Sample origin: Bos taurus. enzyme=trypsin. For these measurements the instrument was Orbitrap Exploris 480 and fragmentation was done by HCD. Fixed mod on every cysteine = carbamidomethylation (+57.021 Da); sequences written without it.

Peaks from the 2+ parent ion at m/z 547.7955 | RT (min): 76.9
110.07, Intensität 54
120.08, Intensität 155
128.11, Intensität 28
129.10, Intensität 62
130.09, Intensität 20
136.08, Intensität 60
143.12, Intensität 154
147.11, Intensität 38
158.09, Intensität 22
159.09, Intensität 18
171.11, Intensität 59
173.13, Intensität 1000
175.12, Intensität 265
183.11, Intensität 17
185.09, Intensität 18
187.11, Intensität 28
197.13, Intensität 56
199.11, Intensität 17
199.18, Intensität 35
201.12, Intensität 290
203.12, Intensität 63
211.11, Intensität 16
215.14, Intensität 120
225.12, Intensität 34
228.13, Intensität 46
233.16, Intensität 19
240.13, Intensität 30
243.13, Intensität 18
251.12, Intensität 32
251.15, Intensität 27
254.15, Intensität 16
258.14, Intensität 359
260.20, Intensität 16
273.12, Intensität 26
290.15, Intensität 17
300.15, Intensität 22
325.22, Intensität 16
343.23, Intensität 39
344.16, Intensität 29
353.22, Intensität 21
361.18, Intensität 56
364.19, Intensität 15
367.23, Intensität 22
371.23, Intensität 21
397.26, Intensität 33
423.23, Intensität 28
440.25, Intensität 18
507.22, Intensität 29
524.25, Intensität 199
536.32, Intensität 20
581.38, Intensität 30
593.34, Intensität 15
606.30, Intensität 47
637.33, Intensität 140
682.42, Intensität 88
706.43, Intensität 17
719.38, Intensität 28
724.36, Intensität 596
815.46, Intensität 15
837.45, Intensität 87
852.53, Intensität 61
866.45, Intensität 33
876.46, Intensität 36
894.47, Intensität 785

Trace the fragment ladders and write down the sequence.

The neutral mass is 1093.576 Da for the 2+ precursor at m/z 547.7955.

The y-ion series, read from the C-terminus, with a start of 19.018 (water plus a proton):
y1 175.12: +156.10 = R
y2 290.15: +115.03 = D
y3 361.18: +71.03 = A
y4 524.25: +163.07 = Y
y5 637.33: +113.08 = L/I
y6 724.36: +87.03 = S
y7 837.45: +113.09 = L/I
y8 894.47: +57.02 = G
From the final y ion to the whole peptide (MH+): 200.11 = a gap consistent with L/I + S, or T + V

The b-ion series, read from the N-terminus, with a start of 1.007 (one proton):
b2 201.12: +200.11 = a gap consistent with L/I + S, or T + V
b3 258.14: +57.02 = G
b4 371.23: +113.09 = L/I

These steps get as far as [gap 200.11]GLSLYADR, leaving the gaps open. Read L as L or I.

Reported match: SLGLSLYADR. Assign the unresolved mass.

200.11 = SL (calculated 200.116)
Peptide mass: 1093.577 Da (calculated).

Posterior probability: 0.99
Fragment matches:
- 136.08: imm. Y
- 143.12: internal-LG-CO
- 158.09: y1-NH3
- 171.11: internal-LG
- 173.13: a2
- 175.12: y1
- 183.11: b2-H2O
- 201.12: b2
- 240.13: b3-H2O
- 258.14: b3
- 273.12: y2-NH3
- 290.15: y2
- 343.23: a4
- 344.16: y3-NH3
- 353.22: b4-H2O
- 361.18: y3
- 364.19: internal-SLY
- 371.23: b4
- 440.25: b5-H2O
- 507.22: y4-NH3
- 524.25: y4
- 637.33: y5
- 724.36: y6
- 837.45: y7
- 876.46: y8-H2O
- 894.47: y8